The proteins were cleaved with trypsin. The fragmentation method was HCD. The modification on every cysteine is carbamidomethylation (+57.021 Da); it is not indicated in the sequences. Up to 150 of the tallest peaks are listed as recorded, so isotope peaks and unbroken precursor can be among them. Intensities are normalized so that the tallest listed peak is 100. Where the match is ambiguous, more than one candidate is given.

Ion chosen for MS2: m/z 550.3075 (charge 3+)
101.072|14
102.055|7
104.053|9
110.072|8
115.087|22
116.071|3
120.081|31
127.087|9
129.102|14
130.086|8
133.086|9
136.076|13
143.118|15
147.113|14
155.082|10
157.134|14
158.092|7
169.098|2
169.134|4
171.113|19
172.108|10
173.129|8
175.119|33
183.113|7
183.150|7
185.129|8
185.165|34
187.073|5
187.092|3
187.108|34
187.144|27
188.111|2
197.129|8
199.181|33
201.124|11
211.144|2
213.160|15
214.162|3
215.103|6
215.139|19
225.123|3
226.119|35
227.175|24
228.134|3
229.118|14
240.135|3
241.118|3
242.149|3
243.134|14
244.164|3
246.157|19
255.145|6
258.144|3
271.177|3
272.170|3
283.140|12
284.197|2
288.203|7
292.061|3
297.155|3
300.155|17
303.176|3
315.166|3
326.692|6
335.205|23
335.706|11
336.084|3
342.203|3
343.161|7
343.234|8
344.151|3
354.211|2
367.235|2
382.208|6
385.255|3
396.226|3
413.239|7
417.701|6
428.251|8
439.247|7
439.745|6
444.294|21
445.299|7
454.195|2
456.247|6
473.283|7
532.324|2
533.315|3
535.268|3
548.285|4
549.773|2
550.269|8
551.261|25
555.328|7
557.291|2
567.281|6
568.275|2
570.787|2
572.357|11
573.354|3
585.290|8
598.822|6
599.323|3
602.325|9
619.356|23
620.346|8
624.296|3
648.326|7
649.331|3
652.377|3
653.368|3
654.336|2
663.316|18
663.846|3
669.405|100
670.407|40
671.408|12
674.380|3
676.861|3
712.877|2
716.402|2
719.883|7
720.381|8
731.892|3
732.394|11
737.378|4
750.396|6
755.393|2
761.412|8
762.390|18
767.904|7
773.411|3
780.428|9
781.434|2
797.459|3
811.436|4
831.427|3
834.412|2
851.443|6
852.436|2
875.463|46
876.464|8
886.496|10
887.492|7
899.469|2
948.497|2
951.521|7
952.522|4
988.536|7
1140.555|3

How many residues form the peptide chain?
Residue count: 16.

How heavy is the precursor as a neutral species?
Using (m/z − 1.00728) × 3, the mass is 1647.901 Da.

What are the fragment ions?
175.12 -> y1 +R, 288.20 -> y2 +L, 444.29 -> y4 +GV, 572.36 -> y5 +Q, 669.41 -> y6 +P, 335.21 -> y6++, 797.46 -> y7 +Q, 343.16 -> b4, 456.25 -> b5 +L, 585.29 -> b6 +E, 755.39 -> b8 +LG, 158.09 -> y1-NH3, 271.18 -> y2-NH3, 555.33 -> y5-NH3, 652.38 -> y6-NH3, 326.69 -> y6-NH3++, 780.43 -> y7-NH3, 439.25 -> y8-NH3++, 567.28 -> b6-H2O, 737.38 -> b8-H2O, 258.14 -> a3, 315.17 -> a4, 428.25 -> a5, 557.29 -> a6, 228.13 -> int(GLG), 283.14 -> int(GPQ), 284.20 -> int(LGL), 300.16 -> int(GLE), 382.21 -> int(PQGV), 396.23 -> int(LGPQ), 413.24 -> int(LGLE), 101.07 -> immonium Q, 102.06 -> immonium E, 335.71 -> y6++ iso1, 439.75 -> y8-NH3++ iso1, 445.30 -> y4 iso1, 670.41 -> y6 iso1, 671.41 -> y6 iso2, 781.43 -> y7-NH3 iso1

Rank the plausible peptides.
N[Deamidated]GLGLELGPQPQGVLR
Posterior probability: 0.98

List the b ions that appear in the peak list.
b4, b5, b6 and b8.

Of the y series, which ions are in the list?
y1, y2, y4, y5, y6 and y7.

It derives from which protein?
N-acyl-aromatic-L-amino acid amidohydrolase (carboxylate-forming) (ACY3, Q96HD9), residues 173 to 188.